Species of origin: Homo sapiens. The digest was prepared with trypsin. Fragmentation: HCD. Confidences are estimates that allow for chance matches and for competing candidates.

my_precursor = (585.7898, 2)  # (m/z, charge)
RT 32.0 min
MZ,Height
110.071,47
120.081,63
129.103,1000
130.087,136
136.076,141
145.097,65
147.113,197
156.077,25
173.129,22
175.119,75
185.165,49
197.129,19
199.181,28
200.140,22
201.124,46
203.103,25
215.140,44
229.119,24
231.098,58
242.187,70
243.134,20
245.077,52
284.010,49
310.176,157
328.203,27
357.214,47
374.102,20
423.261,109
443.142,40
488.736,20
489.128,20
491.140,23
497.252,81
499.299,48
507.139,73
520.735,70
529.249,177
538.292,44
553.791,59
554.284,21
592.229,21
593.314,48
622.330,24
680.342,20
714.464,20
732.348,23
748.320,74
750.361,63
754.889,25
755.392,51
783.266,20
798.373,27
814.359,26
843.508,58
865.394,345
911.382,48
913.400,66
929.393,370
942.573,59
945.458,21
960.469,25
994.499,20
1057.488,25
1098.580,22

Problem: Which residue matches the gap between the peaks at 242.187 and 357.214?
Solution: The difference is 115.027, which corresponds to aspartate (D), residue mass 115.027.

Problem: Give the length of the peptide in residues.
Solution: 9 residues long.

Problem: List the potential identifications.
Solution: LKDEM[+15.9949]DLYK (0.99)

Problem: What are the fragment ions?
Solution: y1-18 (129.103); y1-17 (130.087); imm(Y) (136.076); y1 (147.113); b2 (242.187); y2 (310.176); b3 (357.214); y3 (423.261); y8-64^2 (497.252); int(DEM[+15.9949]D) (507.139); y8-17^2 (520.735); y8^2 (529.249); y4 (538.292); precursor-64^2 (553.791); b6 (748.320); y6 (814.359); y7-64 (865.394); y7-18 (911.382); y7 (929.393); b8-64 (960.469); y8 (1057.488)

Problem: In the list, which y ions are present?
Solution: y1, y2, y3, y4, y6, y7 and y8.